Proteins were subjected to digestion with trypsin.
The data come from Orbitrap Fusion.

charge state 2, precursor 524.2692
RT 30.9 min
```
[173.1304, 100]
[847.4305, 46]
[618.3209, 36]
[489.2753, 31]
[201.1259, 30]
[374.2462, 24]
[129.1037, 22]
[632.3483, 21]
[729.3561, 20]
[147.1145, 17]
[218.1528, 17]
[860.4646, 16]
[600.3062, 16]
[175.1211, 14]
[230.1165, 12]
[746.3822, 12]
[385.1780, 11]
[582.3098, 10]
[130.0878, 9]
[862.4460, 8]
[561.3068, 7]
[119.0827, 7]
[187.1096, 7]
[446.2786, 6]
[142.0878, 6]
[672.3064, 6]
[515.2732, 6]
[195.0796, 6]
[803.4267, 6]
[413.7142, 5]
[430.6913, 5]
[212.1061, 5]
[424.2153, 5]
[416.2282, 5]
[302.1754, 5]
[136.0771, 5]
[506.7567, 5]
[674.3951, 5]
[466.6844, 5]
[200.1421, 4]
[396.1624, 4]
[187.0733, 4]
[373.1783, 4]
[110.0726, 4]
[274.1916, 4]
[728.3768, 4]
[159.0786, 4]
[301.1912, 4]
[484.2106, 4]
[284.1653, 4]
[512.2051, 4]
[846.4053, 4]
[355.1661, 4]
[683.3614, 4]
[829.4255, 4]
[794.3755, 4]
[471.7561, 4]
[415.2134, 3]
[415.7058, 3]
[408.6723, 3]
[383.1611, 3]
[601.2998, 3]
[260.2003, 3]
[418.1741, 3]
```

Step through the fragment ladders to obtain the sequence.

With m/z 524.2692 and charge 2+, the precursor has a neutral mass of 1046.524 Da.

Stepping through the y ions from the C-terminus, beginning from water plus a proton (19.018):
y1 147.1145: +128.0967 = K
y2 218.1528: +71.0383 = A
y(n) 374.2462: +156.0934 = tentatively R, or G + V, order unknown
y(n) 489.2753: +115.0291 = D
y(n) 618.3209: +129.0456 = E
y(n) 746.3822: +128.0613 = Q
y(n) 847.4305: +101.0483 = T
From the last y ion to the whole peptide (MH+): 200.10 = tentatively L/I + S, or T + V, order unknown

The b series goes from the N-terminus, and its starting value is a proton (1.007):
b2 201.1259: +200.1186 = tentatively L/I + S, or T + V, order unknown
b3 302.1754: +101.0495 = T

Together the steps give [200.1186 Da]TQED[156.0934 Da]AK, with each open stretch written as its mass.

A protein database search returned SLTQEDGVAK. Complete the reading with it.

SL weighs 200.116, for the gap of 200.1186.
GV weighs 156.090, for the gap of 156.0934.
The peptide's calculated mass is 1046.524 Da.

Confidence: 99%
Marked peaks: 147.1145 [y1 +K] | 218.1528 [y2 +A] | 374.2462 [y4 +GV] | 489.2753 [y5 +D] | 618.3209 [y6 +E] | 746.3822 [y7 +Q] | 847.4305 [y8 +T] | 424.2153 [y8++] | 201.1259 [b2 +SL] | 302.1754 [b3 +T] | 129.1037 [y1-H2O] | 130.0878 [y1-NH3] | 200.1421 [y2-H2O] | 600.3062 [y6-H2O] | 601.2998 [y6-NH3] | 728.3768 [y7-H2O] | 729.3561 [y7-NH3] | 829.4255 [y8-H2O] | 415.2134 [y8-H2O++] | 415.7058 [y8-NH3++] | 471.7561 [y9-H2O++] | 284.1653 [b3-H2O] | 173.1304 [a2] | 515.2732 [parent-H2O++] | 212.1061 [int TQ-H2O] | 230.1165 [int TQ]